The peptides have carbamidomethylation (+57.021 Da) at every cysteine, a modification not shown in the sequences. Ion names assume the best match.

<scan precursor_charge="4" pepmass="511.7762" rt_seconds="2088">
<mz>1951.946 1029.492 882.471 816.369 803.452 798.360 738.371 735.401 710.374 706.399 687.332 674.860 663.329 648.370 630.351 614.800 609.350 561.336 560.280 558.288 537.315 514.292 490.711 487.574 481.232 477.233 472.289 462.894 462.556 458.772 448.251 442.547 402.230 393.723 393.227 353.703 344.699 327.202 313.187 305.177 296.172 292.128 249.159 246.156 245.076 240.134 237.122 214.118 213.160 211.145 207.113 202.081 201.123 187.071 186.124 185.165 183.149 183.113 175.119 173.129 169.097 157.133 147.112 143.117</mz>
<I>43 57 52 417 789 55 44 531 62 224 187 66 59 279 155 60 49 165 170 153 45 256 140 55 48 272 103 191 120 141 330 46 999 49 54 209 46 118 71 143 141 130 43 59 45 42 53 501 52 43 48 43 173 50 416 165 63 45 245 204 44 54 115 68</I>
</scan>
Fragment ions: 175.119 is y1, 183.149 is int(IP-CO), 185.165 is int(VI-CO), 186.124 is y3++, 202.081 is int(SN), 211.145 is int(IP), 213.160 is int(VI), 214.118 is int(VN), 245.076 is int(DE), 296.172 is y5-H2O++, 305.177 is y5++, 313.187 is int(VNV), 327.202 is int(NVI), 344.699 is y6-H2O++, 353.703 is y6++, 393.227 is y7-H2O++, 402.230 is y7++, 458.772 is y8++, 472.289 is y4, 558.288 is b5, 609.350 is y5, 687.332 is b6, 706.399 is y6, 798.360 is b7-H2O, 803.452 is y7, 816.369 is b7, 1029.492 is b9
Candidate sequences:
- KSNLDEEVNVIPPHTPVR (confidence 0.99)
Modifications: none | Formula: C89H146N26O29 | Bonds covered: 11 of 17 | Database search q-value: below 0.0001 | Measured neutral mass: 2043.076 Da

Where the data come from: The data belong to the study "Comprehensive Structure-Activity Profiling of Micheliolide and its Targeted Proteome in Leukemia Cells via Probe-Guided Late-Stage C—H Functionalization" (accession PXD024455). In terms of species, the sample is from Homo sapiens. Sample conditions: strain: M9-ENL1; material: cell lysate; extract: neutravidin pull-down with biotinylated micheliolide probe. The peptides come from proteins digested with trypsin. Setup: Q Exactive Plus, HCD.